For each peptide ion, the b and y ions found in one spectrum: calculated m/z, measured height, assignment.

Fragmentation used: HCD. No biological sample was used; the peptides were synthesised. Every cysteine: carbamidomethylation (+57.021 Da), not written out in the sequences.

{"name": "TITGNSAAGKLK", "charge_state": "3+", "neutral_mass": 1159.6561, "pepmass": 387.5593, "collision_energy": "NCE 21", "peakList": [[147.113, 2, "y1"], [215.139, 12, "b2"], [223.160, 1, "y4^2"], [258.679, 2, "y5^2"], [260.197, 2, "y2"], [294.197, 1, "y6^2"], [316.187, 1, "b3"], [337.713, 1, "y7^2"], [388.292, 1, "y3"], [394.735, 4, "y8^2"], [423.246, 7, "y9^2"], [445.313, 6, "y4"], [473.769, 100, "y10^2"], [487.251, 1, "b5"], [507.783, 1, "b11^2"], [516.350, 14, "y5"], [530.311, 4, "y11^2"], [574.283, 2, "b6"], [587.388, 5, "y6"], [674.420, 5, "y7"], [788.462, 3, "y8"], [845.484, 1, "y9"]]}

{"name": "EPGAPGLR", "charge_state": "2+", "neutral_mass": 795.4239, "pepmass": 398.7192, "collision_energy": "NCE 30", "peakList": [[175.119, 9, "y1"], [221.642, 23, "y4^2"], [257.161, 1, "y5^2"], [288.203, 1, "y2"], [334.198, 4, "y7^2"], [345.224, 7, "y3"], [442.277, 100, "y4"], [513.314, 2, "y5"], [570.336, 28, "y6"], [667.389, 1, "y7"]]}

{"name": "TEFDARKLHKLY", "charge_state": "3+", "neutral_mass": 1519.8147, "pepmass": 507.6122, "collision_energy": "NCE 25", "peakList": [[182.081, 4, "y1"], [231.098, 23, "b2"], [295.165, 2, "y2"], [337.205, 1, "y5^2"], [378.166, 1, "b3"], [423.260, 1, "y3"], [481.259, 3, "b8^2"], [493.193, 2, "b4"], [514.822, 18, "y8^2"], [549.788, 1, "b9^2"], [560.319, 2, "y4"], [572.335, 9, "y9^2"], [613.836, 4, "b10^2"], [645.870, 100, "y10^2"], [670.378, 7, "b11^2"], [673.403, 1, "y5"], [710.391, 16, "y11^2"]]}

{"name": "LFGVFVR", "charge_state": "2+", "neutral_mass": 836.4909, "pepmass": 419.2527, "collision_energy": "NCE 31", "peakList": [[175.119, 7, "y1"], [261.160, 8, "b2"], [274.187, 2, "y2"], [318.181, 5, "b3"], [362.711, 1, "y6^2"], [421.256, 11, "y3"], [520.324, 6, "y4"], [577.346, 100, "y5"], [724.414, 38, "y6"]]}